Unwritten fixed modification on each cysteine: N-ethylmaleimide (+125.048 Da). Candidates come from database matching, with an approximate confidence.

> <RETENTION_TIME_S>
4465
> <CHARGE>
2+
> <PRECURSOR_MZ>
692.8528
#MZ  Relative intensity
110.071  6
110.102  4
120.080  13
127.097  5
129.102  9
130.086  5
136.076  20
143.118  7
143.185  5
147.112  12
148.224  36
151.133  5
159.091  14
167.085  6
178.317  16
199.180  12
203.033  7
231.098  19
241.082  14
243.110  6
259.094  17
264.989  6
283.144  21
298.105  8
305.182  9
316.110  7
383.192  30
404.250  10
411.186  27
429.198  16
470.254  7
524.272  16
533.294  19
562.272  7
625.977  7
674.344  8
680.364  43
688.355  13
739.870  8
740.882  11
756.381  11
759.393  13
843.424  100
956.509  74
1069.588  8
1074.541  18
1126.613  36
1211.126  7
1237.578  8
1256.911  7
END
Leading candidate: EEGLLYFEVSAK
Posterior probability: 0.99
Competing matches: -
Elemental formula: C64H97N13O21; Error: -0.8 ppm; Intensity explained: 61%; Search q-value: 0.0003; Measured neutral mass: 1383.691 Da
Labelled peaks: 120.080 -> imm(F); 129.102 -> y1-H2O; 130.086 -> y1-NH3; 136.076 -> imm(Y); 147.112 -> y1; 231.098 -> a2; 241.082 -> b2-H2O; 259.094 -> b2; 298.105 -> b3-H2O; 305.182 -> y3; 316.110 -> b3; 404.250 -> y4; 411.186 -> b4-H2O; 429.198 -> b4; 524.272 -> b5-H2O; 533.294 -> y5; 680.364 -> y6; 843.424 -> y7; 956.509 -> y8; 1069.588 -> y9; 1126.613 -> y10

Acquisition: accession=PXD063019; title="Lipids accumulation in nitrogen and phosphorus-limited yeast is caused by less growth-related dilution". Species in the dataset: Yarrowia lipolytica and Rhodotorula toruloides. Sample conditions: strain: IFO0880; material: cells; method: label-free data-dependent acquisition, Orbitrap Fusion Lumos. Proteolysis was carried out with trypsin. Note that fragmentation was by HCD.